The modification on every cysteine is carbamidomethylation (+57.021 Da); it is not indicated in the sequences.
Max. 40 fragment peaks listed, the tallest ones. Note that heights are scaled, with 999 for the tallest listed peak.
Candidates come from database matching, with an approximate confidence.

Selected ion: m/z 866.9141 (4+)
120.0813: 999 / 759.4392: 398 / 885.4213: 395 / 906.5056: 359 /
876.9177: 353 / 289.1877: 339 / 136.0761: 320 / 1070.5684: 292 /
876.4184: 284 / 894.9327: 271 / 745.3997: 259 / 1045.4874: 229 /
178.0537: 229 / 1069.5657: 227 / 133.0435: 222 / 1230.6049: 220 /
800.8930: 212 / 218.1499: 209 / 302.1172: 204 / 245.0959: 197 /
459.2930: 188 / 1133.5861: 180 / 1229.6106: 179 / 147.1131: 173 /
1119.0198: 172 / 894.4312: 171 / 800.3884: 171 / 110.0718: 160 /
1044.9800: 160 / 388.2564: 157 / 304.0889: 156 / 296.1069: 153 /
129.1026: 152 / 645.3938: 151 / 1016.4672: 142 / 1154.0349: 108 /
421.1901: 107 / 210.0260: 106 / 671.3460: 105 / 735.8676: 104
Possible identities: {"N[Deamidated]GFAVVRPPGHHAEESTPM[Oxidation]GFCYFNSVAVAAK": 0.90}
Modified residues: deamidation on N1 and oxidation on M19
Chemical formula: C154H226N42O46S2
Calculated monoisotopic mass: 3463.6078 Da
Backbone bonds with an ion: 18 of 31
From protein: Histone deacetylase 4 (HDAC4, P56524)
Taxon: Homo sapiens
Neutral mass: 3463.627 Da
Order taken from the database: N1-R7, P8-H11, H12-A13, S16-T17, P18-M19, S26-V27
Annotated peaks:
120.0813: 999 <imm F> / 759.4392: 398 <y8> / 885.4213: 395 <b17-H2O++> / 906.5056: 359 <y9> /
876.9177: 353 <n/a> / 289.1877: 339 <y3> / 136.0761: 320 <imm Y> / 1070.5684: 292 <y10 M+1> /
876.4184: 284 <n/a> / 894.9327: 271 <b17++ M+1> / 745.3997: 259 <b7> / 1045.4874: 229 <b20++ M+1> /
178.0537: 229 <n/a> / 1069.5657: 227 <y10> / 133.0435: 222 <imm C(cam)> / 1230.6049: 220 <y11 M+1> /
800.8930: 212 <b15++ M+1> / 218.1499: 209 <y2> / 302.1172: 204 <b3-H2O> / 245.0959: 197 <PM[Oxidation] internal> /
459.2930: 188 <y5> / 1133.5861: 180 <b11> / 1229.6106: 179 <y11> / 147.1131: 173 <y1> /
1119.0198: 172 <n/a> / 894.4312: 171 <b17++> / 800.3884: 171 <b15++> / 110.0718: 160 <imm H> /
1044.9800: 160 <b20++> / 388.2564: 157 <y4> / 304.0889: 156 <n/a> / 296.1069: 153 <n/a> /
129.1026: 152 <y1-H2O> / 645.3938: 151 <y7> / 1016.4672: 142 <b19++> / 1154.0349: 108 <n/a> /
421.1901: 107 <n/a> / 210.0260: 106 <n/a> / 671.3460: 105 <b13++> / 735.8676: 104 <b14++>

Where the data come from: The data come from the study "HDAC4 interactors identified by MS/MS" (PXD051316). Sample organism: Homo sapiens. The sample: strain: SK-LMS-1; material: cell lysate; genotype: HDAC4-GFP expression; treatment: HDAC4-GFP pull-down (GFP-Trap beads); extract: immunoprecipitate, in-gel trypsin digest; method: nano LC-MS/MS, Top20 data-dependent acquisition. Digest: trypsin. Fragmentation technique: HCD.